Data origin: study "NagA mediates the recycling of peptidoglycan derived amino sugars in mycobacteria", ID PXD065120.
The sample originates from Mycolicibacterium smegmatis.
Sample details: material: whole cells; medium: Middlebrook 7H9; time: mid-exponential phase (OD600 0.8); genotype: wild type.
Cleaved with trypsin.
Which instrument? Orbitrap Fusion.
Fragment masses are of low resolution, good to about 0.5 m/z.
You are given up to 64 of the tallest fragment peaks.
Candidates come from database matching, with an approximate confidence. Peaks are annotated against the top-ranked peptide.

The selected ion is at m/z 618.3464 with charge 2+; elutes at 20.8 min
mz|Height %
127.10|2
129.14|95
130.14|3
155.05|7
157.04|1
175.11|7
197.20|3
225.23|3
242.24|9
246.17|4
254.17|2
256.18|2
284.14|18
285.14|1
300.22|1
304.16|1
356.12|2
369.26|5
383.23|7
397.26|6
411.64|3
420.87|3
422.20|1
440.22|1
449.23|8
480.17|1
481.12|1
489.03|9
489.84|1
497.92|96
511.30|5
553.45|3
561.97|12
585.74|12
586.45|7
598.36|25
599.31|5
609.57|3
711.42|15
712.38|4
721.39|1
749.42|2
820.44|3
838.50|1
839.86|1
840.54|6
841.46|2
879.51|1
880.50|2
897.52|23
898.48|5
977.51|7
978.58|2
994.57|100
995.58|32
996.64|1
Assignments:
* 994.57 = y9
* 497.92 = y9(2+)
* 995.58 = y9+i
* 598.36 = y5
* 897.52 = y8
* 711.42 = y6
* 561.97 = y10(2+)
* 489.03 = y9-H2O(2+)
* 242.24 = b2
* 449.23 = y8(2+)
* 383.23 = y3
* 175.11 = y1
* 977.51 = y9-NH3
* 840.54 = y7
* 898.48 = y8+i
* 599.31 = y5+i
* 511.30 = y4
* 246.17 = y2
* 712.38 = y6+i
* 609.57 = p-H2O(2+)
* 225.23 = b2-NH3
* 420.87 = y7(2+)
* 841.46 = y7+i
* 978.58 = y9-NH3+i
* 879.51 = y8-H2O
Top hit: LKPGEISQHAR (99%)
Chemical formula: C53H90N18O16; Calculated mass: 1234.6782 Da; Protein: Nuclease (MSMEI_0363, I7G300); Protein's organism: Mycolicibacterium smegmatis; Measured neutral mass: 1234.678 Da; Residues whose order the peaks leave open: none